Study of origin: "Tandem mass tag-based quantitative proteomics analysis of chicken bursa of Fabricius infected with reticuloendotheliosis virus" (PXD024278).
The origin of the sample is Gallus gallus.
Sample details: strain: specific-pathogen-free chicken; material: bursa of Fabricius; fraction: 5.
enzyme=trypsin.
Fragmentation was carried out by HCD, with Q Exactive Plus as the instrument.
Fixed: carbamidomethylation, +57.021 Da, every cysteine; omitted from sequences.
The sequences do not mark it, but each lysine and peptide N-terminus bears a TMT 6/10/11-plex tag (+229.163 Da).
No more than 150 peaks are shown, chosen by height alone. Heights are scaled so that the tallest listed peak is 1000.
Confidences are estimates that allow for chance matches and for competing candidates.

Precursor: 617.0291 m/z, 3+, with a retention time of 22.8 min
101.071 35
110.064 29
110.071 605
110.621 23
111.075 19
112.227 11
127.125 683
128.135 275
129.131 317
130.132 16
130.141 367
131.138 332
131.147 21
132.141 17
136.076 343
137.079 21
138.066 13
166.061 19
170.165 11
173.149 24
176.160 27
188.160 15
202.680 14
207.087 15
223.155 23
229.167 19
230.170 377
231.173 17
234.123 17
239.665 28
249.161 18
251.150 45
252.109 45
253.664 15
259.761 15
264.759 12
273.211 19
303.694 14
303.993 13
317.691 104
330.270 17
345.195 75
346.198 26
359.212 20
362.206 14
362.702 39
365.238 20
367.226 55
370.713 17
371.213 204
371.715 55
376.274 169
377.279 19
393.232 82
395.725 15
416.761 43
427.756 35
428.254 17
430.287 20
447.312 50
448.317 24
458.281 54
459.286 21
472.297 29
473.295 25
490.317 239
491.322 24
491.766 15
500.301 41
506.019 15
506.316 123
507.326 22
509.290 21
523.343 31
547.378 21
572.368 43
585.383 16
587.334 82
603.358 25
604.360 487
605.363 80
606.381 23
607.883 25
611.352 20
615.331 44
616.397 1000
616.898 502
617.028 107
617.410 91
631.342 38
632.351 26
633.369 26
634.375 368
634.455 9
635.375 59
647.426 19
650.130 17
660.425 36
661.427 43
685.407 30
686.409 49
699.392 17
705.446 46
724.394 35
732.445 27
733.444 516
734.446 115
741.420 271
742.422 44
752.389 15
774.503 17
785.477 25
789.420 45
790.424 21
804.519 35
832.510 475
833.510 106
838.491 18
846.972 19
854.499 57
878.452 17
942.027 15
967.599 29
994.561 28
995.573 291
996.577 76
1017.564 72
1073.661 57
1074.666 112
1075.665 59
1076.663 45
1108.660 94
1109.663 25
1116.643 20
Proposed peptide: YIQVVYLHNNK (firm, 99%)
PTMs: only the fixed ones
Error: -0.5 ppm
Explained intensity: 69%
Matched peaks: 127.125: tag reporter, 110.071: imm. H, 733.444: b4, 604.360: y3, 832.510: b5, 230.170: tag ion, 634.375: b3, 130.141: tag reporter, 136.076: imm. Y, 131.138: tag reporter, 129.131: tag reporter, 995.573: b6, 128.135: tag reporter, 741.420: y4, 490.317: y2, 371.213: y4^2+, 376.274: y1, 506.316: b2, 734.446: b4 isotope, 617.028: p^3+, 833.510: b5 isotope, 1108.660: b7, 587.334: y3-NH3, 393.232: b1, 605.363: y3 isotope, 996.577: b6 isotope, 1017.564: y6, 635.375: b3 isotope, 854.499: y5, 371.715: y4^2+ isotope, 705.446: a4, 251.150: internal LH, 252.109: internal HN, 742.422: y4 isotope, 362.702: y4-NH3^2+, 101.071: imm. Q, 804.519: a5, 724.394: y4-NH3, 427.756: y5^2+, 1109.663: b7 isotope, 491.322: y2 isotope, 223.155: internal LH-CO, 606.381: a3, 137.079: imm. Y isotope, 131.147: tag reporter, 509.290: y6^2+, 611.352: p-NH3^3+, 365.238: a1, 1116.643: y7, 377.279: y1 isotope, 111.075: imm. H isotope, 428.254: y5^2+ isotope, 231.173: tag ion isotope, 132.141: tag reporter isotope, 130.132: tag reporter, 362.206: internal VVY